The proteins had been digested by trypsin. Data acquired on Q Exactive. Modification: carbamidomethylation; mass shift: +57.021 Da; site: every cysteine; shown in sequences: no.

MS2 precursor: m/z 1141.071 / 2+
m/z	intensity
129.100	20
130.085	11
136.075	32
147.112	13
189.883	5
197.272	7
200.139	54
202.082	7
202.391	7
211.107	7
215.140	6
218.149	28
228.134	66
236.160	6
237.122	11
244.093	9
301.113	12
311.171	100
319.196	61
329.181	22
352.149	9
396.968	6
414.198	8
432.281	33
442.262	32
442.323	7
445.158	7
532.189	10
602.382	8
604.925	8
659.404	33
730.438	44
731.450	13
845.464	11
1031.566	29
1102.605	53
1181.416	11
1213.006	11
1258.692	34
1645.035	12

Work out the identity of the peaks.
y1-H2O: 129.10
y1-NH3: 130.09
immonium Y: 136.08
y1: 147.11
a2: 200.14
int. SN: 202.08
b2-NH3: 211.11
int. LT: 215.14
y2: 218.15
b2: 228.13
int. NE: 244.09
int. NEG: 301.11
b3-H2O: 311.17
y3: 319.20
b3: 329.18
int. TYS: 352.15
y4: 432.28
y6: 602.38
y7: 659.40
y8: 730.44
y9: 845.46
y11: 1031.57
y12: 1102.61
y14: 1258.69

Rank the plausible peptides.
NLTYSSNNEGVASVDAGGLITAK
P(correct): 99%
Lower-ranked matches: none

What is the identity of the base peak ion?
That peak, m/z 311.171, is b3-H2O: the first 3 residues (NLT), charge 1+ after loss of water.

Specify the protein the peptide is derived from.
BIG2 domain-containing protein (HMPREF9195_00010, A0AA87TFW0, Treponema medium), residues 154 to 176.